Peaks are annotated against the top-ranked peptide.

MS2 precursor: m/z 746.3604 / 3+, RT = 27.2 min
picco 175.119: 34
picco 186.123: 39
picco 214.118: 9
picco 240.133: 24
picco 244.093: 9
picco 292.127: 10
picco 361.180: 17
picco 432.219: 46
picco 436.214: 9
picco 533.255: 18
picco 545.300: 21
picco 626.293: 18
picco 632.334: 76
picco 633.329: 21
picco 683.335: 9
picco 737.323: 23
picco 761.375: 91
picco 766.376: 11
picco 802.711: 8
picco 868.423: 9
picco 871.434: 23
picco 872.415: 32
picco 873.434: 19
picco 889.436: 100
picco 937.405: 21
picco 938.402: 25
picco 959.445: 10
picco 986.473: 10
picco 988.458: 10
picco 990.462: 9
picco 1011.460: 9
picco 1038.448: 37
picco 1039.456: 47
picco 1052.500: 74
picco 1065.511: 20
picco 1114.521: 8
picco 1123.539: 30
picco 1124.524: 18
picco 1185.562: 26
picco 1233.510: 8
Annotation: y1 +R 175.119; y3 +AD 361.180; y4 +A 432.219; y5 +L 545.300; y6 +S 632.334; y7 +E 761.375; y8 +Q 889.436; y9 +Y 1052.500; y10 +A 1123.539; y11 2+ +Q 626.293; y17 2+ 990.462; b8 986.473; b9 +Q 1114.521; b10 +A 1185.562; y8-H2O 871.434; y8-NH3 872.415; y8-H2O 2+ 436.214; b2-H2O 240.133; QD internal 244.093; YQ internal 292.127
Suggested sequence: EKVKEEQDQAYQESLAADR [99%]
Calculated monoisotopic mass: 2236.0608 Da
Share of listed intensity explained: 64%
Protein match: UBX domain-containing protein (100116516, A0A7M7G387)
Residues: 523-541
Protein's organism: Nasonia vitripennis
Residues the ladder does not order: E1-K2, V3-D8, A17-D18

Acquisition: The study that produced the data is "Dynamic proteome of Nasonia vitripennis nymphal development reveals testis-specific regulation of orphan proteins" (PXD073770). The sample comes from Nasonia vitripennis. Tissues crushed in liquid nitrogen, lysed in PBS with 0.1% SDS and protease inhibitors; 15 µg short-run SDS-PAGE, single band in-gel reduced, alkylated, trypsin-digested; label-free nanoLC-MS/MS on Q Exactive HF. Digestion was done with trypsin. Instrument of acquisition: Q Exactive HF.